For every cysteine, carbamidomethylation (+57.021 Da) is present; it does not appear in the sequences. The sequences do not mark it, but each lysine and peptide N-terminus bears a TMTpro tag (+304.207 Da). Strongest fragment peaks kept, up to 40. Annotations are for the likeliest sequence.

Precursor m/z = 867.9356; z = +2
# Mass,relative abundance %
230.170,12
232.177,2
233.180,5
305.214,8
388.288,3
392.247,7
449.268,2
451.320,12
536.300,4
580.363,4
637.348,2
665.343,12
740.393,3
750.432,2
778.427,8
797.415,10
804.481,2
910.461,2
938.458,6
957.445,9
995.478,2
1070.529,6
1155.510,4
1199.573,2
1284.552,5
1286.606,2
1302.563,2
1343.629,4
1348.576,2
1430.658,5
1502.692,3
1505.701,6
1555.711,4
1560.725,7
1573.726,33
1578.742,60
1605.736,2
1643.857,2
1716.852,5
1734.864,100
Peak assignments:
305.214: whole tag
392.247: b1
449.268: b2
451.320: y1
536.300: b3
580.363: y2
637.348: a4
665.343: b4
740.393: y3
750.432: a5
778.427: b5
797.415: y4
910.461: a6
938.458: b6
957.445: y5
995.478: b7
1070.529: y6
1155.510: b8
1199.573: y7
1284.552: b9
1286.606: y8
1343.629: y9
1734.864: precursor
Best match: SGSELCGCEK
Confidence: 99%
Alternative assignments: none in contention
Mods: only the fixed ones
Chemical formula: C58[13C]14H121N15[15N]4O25S2
Mass error: -0.4 ppm
Intensity explained: 59%
Cleavages seen: 9 of 9
Protein: Voltage-dependent calcium channel subunit alpha-2/delta-1 (CACNA2D1, A0A9F2WE81)
Protein positions: 745-754
Species: Python bivittatus

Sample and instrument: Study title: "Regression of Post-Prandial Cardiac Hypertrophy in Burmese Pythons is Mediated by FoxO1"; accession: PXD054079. The sample material stems from Python bivittatus. The sample: material: heart ventricle tissue; mixed: pooled feeding timepoints (TMT multiplex). Protein digestion was performed with trypsin. Mass spectrometer used: Q Exactive HF-X. Fragments with a clear isotope pattern were recalculated as singly charged ions.